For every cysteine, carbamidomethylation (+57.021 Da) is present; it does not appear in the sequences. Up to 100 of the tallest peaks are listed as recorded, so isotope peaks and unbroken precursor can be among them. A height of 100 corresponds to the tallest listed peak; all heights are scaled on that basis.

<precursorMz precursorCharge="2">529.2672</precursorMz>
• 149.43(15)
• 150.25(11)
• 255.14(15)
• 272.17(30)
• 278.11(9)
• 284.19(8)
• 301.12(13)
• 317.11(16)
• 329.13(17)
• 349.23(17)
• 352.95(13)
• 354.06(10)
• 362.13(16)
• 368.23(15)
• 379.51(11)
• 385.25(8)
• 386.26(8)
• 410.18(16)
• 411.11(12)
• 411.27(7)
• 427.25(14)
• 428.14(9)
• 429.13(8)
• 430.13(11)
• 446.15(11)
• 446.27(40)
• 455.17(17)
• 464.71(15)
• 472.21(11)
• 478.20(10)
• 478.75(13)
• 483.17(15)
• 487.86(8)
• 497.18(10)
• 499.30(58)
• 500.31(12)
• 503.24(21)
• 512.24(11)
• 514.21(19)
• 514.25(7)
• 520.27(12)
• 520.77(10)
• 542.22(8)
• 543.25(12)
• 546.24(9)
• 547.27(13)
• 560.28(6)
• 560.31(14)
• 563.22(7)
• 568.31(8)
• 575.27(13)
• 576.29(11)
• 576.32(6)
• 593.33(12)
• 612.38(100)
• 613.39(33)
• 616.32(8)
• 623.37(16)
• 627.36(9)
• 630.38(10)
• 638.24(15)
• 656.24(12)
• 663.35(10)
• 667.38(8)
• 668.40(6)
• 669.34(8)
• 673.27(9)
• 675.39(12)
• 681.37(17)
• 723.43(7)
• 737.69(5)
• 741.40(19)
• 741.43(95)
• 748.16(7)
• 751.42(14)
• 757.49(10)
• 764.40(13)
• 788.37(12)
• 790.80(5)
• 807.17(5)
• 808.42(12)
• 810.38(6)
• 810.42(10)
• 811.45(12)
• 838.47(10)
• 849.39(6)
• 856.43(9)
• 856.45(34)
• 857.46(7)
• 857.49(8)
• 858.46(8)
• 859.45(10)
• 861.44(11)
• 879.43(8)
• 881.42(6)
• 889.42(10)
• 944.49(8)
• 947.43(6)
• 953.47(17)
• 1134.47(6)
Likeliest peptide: NSDEINIPR
Est. probability: 0.99
Mods: none; Mass error: -0.1 ppm; Explained intensity: 36%; Cleavages seen: 6 of 8; From protein: Fanconi anemia group D2 protein (FANCD2, Q9BXW9); Taxon: Homo sapiens; Order not shown by the fragments: N1-S2, P8-R9
Peak labels:
m/z 272.17: y2
m/z 385.25: y3
m/z 499.30: y4
m/z 612.38: y5
m/z 741.43: y6
m/z 856.45: y7
m/z 317.11: b3
m/z 446.15: b4
m/z 673.27: b6
m/z 255.14: y2-NH3
m/z 368.23: y3-NH3
m/z 723.43: y6-H2O
m/z 428.14: b4-H2O
m/z 429.13: b4-NH3
m/z 542.22: b5-NH3
m/z 656.24: b6-NH3
m/z 520.27: parent-H2O^2+
m/z 520.77: parent-H2O^2+ M+1
m/z 613.39: y5 M+1
m/z 857.46: y7 M+1

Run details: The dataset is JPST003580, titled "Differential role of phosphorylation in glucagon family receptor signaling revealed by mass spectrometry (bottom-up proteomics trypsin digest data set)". The sample comes from Homo sapiens. FreeStyle 293-F lysates; anti-FLAG (or streptavidin) enrichment on AssayMap Bravo; reduction, alkylation, trypsin/Lys-C digest; nanoElute C18 80 min gradient on timsTOF Pro, DDA-PASEF and DIA-PASEF; Mascot search and Skyline quantification. Sample details: strain: FreeStyle 293-F; material: cells; treatment: GIP (1-42); dose: 1 µM; time: 10 min. Digestion of the proteins employed trypsin.